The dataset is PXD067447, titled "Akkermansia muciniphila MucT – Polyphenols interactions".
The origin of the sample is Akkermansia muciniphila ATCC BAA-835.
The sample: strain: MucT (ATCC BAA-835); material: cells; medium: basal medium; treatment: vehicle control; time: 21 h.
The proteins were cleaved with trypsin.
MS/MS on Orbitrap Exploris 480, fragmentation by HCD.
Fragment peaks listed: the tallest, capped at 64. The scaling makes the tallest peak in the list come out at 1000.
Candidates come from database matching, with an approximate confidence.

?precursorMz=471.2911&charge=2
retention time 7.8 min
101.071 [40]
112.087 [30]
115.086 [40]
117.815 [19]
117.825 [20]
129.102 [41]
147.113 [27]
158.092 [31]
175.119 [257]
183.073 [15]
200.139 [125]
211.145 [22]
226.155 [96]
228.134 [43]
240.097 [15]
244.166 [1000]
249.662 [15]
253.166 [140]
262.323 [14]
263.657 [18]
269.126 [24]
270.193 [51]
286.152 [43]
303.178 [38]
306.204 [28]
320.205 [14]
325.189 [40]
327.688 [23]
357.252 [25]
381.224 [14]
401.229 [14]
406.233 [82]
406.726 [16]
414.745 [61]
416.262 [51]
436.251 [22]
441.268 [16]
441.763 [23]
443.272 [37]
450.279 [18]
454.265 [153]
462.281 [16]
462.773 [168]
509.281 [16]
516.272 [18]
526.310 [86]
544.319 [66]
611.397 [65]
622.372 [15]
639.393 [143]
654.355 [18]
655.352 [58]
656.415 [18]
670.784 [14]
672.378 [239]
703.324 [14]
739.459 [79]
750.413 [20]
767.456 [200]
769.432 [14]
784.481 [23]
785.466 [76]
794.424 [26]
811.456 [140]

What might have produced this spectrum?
{"IRQQLQR": 0.90}

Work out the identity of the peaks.
y1	175.119
y2	303.178
y3	416.262
y4	544.319
y5	672.378
y6^2	414.745
b2	270.193
b4	526.310
b4^2	263.657
b5	639.393
b5^2	320.205
b6	767.456
y1-NH3	158.092
y2-NH3	286.152
y5-NH3	655.352
y6-NH3	811.456
y6-NH3^2	406.233
b2-NH3	253.166
b3-NH3	381.224
b4-NH3	509.281
b5-NH3	622.372
a5	611.397
a6	739.459
prec-H2O^2	462.281
prec-NH3^2	462.773
Imm-Q	101.071
Imm-R-NH3	112.087

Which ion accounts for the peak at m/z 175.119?
Ion: y1. m/z: 175.119. Corresponds to the last residue (R), charge 1+.

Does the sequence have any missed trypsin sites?
Yes, 1: after R2.